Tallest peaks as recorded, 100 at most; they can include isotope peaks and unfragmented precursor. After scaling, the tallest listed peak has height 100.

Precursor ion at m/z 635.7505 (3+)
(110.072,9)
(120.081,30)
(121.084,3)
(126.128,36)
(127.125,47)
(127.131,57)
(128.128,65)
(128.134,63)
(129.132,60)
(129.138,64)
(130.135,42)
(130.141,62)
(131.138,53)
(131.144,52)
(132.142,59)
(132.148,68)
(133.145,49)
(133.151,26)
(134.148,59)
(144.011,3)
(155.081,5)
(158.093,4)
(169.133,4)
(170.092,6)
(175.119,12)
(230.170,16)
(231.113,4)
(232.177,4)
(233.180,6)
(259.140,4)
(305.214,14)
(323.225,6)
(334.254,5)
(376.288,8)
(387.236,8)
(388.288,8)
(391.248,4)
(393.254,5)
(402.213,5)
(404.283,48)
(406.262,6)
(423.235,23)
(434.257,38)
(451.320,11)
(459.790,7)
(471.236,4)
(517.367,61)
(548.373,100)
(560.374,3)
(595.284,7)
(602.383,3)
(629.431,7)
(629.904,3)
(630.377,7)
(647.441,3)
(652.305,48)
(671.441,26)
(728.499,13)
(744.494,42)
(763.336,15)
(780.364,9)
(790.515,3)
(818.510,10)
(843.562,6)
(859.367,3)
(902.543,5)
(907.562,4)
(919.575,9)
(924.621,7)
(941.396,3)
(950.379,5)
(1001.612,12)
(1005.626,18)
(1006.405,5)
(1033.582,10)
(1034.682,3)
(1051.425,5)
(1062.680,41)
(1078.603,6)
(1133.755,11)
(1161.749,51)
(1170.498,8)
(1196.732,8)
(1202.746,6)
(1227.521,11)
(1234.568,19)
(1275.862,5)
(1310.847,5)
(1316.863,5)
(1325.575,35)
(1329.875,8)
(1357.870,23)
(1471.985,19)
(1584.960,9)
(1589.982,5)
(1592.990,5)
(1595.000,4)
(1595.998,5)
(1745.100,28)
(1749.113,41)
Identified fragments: 451.320 y1 +K(tmtpro); 548.373 y2 +P; 647.441 y3 +V; 744.494 y4 +P; 843.562 y5 +V; 1275.862 y6 +K(tmtpro); 1471.985 y8 +PV; 434.257 b1 +(tmtpro)-E; 630.377 b3 +PV; 1062.680 b4 +K(tmtpro); 1161.749 b5 +V; 629.904 b6 2+ +P; 1357.870 b7 +V; 629.431 y3-H2O; 406.262 a1; 602.383 a3; 1034.682 a4; 1133.755 a5; 1329.875 a7; 728.499 internal-PVK(tmtpro)V; 924.621 internal-PVK(tmtpro)VPV; 305.214 cleaved tag; 126.128 reporter ion; 127.125 reporter ion; 127.131 reporter ion; 128.128 reporter ion; 128.134 reporter ion; 129.132 reporter ion; 129.138 reporter ion; 130.135 reporter ion; 130.141 reporter ion; 131.138 reporter ion; 131.144 reporter ion; 132.142 reporter ion; 132.148 reporter ion; 133.145 reporter ion; 133.151 reporter ion; 134.148 reporter ion
Top candidate: (tmtpro)-EPVK(tmtpro)VPVPK(tmtpro) - 99%
Elemental formula: C71[13C]21H156N14[15N]6O21
Monoisotopic mass: 1904.2281 Da
Backbone bonds with an ion: 7 of 8
Measured neutral mass: 1904.230 Da
Order taken from the database: P2-V3

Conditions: Sample source (organism): Python bivittatus. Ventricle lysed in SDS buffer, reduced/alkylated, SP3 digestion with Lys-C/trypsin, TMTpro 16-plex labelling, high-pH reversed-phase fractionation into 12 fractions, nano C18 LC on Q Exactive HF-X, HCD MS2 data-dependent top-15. Experimental condition: material: heart ventricle tissue; mixed: pooled feeding timepoints (TMT multiplex). Digestion protease: trypsin. The data come from Q Exactive HF-X. Peaks come from MaxQuant's processed lists, in which most multiply charged fragments are given as 1+.